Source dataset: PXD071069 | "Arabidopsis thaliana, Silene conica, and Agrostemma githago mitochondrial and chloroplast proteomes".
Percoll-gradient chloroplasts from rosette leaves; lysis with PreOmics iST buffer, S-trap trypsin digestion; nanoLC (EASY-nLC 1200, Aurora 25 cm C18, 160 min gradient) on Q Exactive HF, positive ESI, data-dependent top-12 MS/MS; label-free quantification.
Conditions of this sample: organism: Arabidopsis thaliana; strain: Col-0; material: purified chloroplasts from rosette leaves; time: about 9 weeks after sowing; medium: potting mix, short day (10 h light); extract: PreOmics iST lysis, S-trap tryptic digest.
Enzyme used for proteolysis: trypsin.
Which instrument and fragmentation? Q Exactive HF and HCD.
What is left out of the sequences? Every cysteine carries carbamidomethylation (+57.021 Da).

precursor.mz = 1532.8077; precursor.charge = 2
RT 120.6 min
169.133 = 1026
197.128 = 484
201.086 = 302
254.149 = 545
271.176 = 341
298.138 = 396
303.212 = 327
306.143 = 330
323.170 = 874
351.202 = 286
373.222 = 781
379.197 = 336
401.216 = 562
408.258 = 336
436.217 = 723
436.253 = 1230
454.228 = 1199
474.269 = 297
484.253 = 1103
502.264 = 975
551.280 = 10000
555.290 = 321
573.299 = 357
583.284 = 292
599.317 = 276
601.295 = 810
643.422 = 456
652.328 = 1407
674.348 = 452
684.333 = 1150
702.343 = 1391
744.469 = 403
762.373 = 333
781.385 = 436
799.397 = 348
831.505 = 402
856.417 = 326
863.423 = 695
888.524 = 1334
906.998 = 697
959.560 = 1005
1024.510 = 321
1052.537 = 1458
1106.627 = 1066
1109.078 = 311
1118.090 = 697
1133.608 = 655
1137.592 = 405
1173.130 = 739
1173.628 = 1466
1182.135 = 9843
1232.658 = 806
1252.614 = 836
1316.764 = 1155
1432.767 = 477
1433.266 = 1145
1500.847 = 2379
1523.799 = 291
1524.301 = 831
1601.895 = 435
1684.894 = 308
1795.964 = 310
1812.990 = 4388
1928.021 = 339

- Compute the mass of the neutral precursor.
  Neutral mass = 2 × (m/z − 1.00728) = 3063.601 Da.

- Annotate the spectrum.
  303.212 y2
643.422 y6
744.469 y7
831.505 y8
888.524 y9
959.560 y10
1106.627 y11
1316.764 y13
1500.847 y15
1601.895 y16
1812.990 y18
906.998 y18(2+)
1928.021 y19
1133.608 y22(2+)
1182.135 y23(2+)
1232.658 y24(2+)
1432.767 y28(2+)
201.086 b2
298.138 b3
454.228 b5
601.295 b6
702.343 b7
799.397 b8
1024.510 b10
1137.592 b11
1252.614 b12
1795.964 y18-NH3
1173.130 y23-H2O(2+)
1173.628 y23-NH3(2+)
379.197 b4-H2O
436.217 b5-H2O
583.284 b6-H2O
684.333 b7-H2O
781.385 b8-H2O
573.299 a6
674.348 a7
1523.799 parent-H2O(2+)
1524.301 parent-NH3(2+)
169.133 int PV-CO
197.128 int PV
254.149 int PVG
306.143 int GFT
323.170 int PPQ
401.216 int PVGF
436.253 int PPQL
502.264 int PVGFT
551.280 int PPQLD
599.317 int PVGFTP
1433.266 y28(2+) iso1

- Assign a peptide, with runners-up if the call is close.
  {"EAPVGFTPPQLDPNTPSPIFAGSTGGLLRK": "99%"}

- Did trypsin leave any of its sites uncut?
  Yes, 1; the enzyme did not cut after R29.

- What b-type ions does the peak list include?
  b2, b3, b5, b6, b7, b8, b10, b11 and b12.